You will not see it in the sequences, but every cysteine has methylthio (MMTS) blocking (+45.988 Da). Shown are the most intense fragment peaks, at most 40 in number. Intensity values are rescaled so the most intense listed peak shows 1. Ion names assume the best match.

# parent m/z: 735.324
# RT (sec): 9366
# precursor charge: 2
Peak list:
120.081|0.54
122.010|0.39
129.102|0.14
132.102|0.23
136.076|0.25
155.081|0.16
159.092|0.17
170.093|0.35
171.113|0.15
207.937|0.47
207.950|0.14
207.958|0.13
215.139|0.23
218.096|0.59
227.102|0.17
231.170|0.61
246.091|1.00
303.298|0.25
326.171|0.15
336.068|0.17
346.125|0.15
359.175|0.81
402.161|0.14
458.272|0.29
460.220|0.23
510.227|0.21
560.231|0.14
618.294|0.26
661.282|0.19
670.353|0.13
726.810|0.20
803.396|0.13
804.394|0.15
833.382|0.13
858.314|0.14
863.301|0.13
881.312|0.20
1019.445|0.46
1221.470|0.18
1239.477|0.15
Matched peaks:
y1 132.102
internal-AV 171.113
internal-IT 215.139
a2 218.096
y2 231.170
b2 246.091
internal-ADC 336.068
b3 359.175
internal-SQAD 402.161
b4 460.220
b6 618.294
p-NH3²⁺ 726.810
b8 833.382
b10 1019.445
b12-H2O 1221.470
b12 1239.477
Best match: NMITGTSQADCAVL
Confidence in the match: 99%
Modifications: only the fixed ones; Formula: C58H100N16O22S3; Calculated mass: 1468.6360 Da; Share of listed intensity explained: 52%; Bond coverage: 8 of 13; Precursor neutral mass: 1468.633 Da; Specificity: one end was not made by the enzyme; Order not shown by the fragments: N1-M2, G5-T6, S7-Q8, A9-D10, C11-A12

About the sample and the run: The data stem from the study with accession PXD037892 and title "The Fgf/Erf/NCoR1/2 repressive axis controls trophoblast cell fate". This one is from Mus musculus. Conditions of this sample: strain: TSGFP trophoblast stem cell line; material: trophoblast stem cells; genotype: Tbl1x-3xFlag overexpression; treatment: PD0325901; dose: 3 µM; extract: anti-FLAG co-immunoprecipitation of nuclear extract, on-bead digest; method: Q Exactive HF. Proteins were proteolysed with trypsin. Peptide fragmentation: HCD.